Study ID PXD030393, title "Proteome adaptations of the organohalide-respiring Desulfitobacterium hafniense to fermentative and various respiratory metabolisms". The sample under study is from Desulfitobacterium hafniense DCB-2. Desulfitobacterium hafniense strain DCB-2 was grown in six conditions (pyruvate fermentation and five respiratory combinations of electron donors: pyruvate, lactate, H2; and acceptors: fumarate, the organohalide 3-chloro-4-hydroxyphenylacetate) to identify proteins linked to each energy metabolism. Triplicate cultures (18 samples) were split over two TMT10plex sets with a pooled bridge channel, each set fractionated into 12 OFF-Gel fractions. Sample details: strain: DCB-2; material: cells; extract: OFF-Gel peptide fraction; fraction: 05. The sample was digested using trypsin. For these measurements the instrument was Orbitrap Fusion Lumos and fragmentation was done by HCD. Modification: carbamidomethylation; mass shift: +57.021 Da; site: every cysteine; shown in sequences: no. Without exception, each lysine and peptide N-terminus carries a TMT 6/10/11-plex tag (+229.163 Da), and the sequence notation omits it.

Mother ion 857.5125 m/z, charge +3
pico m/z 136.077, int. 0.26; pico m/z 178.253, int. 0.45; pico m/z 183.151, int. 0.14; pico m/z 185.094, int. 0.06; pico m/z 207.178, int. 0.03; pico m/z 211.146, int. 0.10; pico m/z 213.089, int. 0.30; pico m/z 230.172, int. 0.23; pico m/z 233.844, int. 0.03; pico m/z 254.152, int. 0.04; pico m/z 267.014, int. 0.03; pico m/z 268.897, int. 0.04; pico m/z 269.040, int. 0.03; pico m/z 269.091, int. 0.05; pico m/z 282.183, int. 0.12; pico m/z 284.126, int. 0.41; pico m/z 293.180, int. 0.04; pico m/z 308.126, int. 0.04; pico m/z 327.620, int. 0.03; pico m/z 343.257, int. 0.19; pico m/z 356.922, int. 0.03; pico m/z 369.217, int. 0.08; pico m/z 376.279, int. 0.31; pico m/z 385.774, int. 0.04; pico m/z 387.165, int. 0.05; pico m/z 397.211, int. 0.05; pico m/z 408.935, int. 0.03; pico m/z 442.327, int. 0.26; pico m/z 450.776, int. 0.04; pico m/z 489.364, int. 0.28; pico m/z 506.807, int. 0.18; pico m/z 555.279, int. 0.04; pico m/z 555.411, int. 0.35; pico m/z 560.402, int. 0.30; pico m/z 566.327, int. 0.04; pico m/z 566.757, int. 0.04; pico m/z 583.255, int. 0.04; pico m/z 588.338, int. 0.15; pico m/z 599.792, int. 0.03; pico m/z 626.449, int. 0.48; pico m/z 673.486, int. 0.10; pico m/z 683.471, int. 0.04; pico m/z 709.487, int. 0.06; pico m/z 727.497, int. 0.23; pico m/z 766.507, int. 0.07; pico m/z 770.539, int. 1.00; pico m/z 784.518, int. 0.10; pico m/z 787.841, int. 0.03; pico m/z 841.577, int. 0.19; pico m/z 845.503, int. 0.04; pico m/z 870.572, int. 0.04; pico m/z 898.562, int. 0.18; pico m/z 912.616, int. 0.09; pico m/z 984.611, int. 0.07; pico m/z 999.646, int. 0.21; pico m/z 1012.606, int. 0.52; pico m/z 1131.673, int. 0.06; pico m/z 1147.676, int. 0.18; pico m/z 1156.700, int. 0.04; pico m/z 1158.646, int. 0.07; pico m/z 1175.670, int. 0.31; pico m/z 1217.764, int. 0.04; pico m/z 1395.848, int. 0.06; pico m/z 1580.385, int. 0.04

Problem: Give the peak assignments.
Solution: 770.539 = y5 | 1012.606 = b8 | 626.449 = b4 | 284.126 = int PDA | 555.411 = b3 | 1175.670 = b9 | 376.279 = y1 | 560.402 = y3 | 213.089 = int PD | 489.364 = y2 | 442.327 = b2 | 136.077 = Imm-Y | 727.497 = b5 | 230.172 = cleaved tag | 999.646 = y8 | 343.257 = b1 | 841.577 = y6 | 898.562 = b7 | 1147.676 = a9 | 183.151 = int PL-CO | 282.183 = int APL | 673.486 = y4 | 211.146 = int PL | 784.518 = b6 | 912.616 = y7 | 1158.646 = b9-NH3 | 984.611 = a8 | 766.507 = b6-H2O | 185.094 = int PD-CO | 1395.848 = y12 | 709.487 = b5-H2O | 397.211 = int PDAL | 387.165 = int TGNN | 385.774 = y5^2+ | 555.279 = int PDALSA | 870.572 = a7

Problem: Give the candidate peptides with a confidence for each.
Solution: IVLATGNNYPDALSAAPLALK, near certain

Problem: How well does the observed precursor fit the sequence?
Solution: Theory gives m/z 857.5034; the error is then +10.6 ppm.